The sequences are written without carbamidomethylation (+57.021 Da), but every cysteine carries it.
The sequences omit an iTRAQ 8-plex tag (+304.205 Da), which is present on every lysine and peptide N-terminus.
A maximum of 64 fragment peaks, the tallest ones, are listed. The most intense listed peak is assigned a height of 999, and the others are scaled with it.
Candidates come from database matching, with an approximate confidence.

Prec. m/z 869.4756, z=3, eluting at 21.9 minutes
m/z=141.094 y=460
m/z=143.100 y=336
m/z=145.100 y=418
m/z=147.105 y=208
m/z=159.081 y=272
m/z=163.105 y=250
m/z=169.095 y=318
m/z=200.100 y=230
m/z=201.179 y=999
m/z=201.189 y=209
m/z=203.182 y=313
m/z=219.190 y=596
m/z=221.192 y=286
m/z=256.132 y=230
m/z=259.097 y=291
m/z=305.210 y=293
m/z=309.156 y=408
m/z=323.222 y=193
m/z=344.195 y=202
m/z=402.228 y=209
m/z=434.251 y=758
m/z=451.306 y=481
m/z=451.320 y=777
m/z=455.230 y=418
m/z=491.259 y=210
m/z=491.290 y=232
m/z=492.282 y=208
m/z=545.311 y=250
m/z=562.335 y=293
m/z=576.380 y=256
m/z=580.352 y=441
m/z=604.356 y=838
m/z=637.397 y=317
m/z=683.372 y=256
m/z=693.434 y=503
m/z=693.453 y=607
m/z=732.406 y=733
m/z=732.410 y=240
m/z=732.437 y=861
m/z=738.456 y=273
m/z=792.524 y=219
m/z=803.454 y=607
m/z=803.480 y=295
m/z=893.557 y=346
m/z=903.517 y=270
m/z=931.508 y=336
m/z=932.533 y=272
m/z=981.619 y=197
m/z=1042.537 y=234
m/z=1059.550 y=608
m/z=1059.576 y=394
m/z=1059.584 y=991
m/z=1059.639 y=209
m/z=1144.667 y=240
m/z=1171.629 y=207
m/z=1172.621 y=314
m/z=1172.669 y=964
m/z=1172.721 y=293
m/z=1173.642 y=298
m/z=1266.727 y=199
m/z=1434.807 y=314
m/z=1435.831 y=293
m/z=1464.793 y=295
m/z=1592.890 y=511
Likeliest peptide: EGLQAQQIPASAQSTVLEK
ID confidence: confident, 99%
Monoisotopic mass: 2605.4537 Da
Error: -18.7 ppm
Intensity explained: 33%
Bonds covered: 13 of 18
Measured neutral mass: 2605.405 Da
Order not shown by the fragments: G2-L3, P9-A10, S11-S14
Peak identities:
  451.32 y(1)
  580.35 y(2)
  693.45 y(3)
  792.52 y(4)
  893.56 y(5)
  1266.73 y(9)
  1434.81 y(11)
  434.25 b(1)
  604.36 b(3)
  732.41 b(4)
  803.45 b(5)
  931.51 b(6)
  1059.58 b(7)
  1172.67 b(8)
  1042.54 b(7)-17
  903.52 a(6)
  1144.67 a(8)
  305.21 tag ion

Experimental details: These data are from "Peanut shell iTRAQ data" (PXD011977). The sample was obtained from Arachis hypogaea. The sample: run type: fraction series; material: shell; extract: high-pH reversed-phase peptide fraction; itraq channels: mixed treatment conditions. Protease used: trypsin. The experiment used TripleTOF 5600 as its mass spectrometer.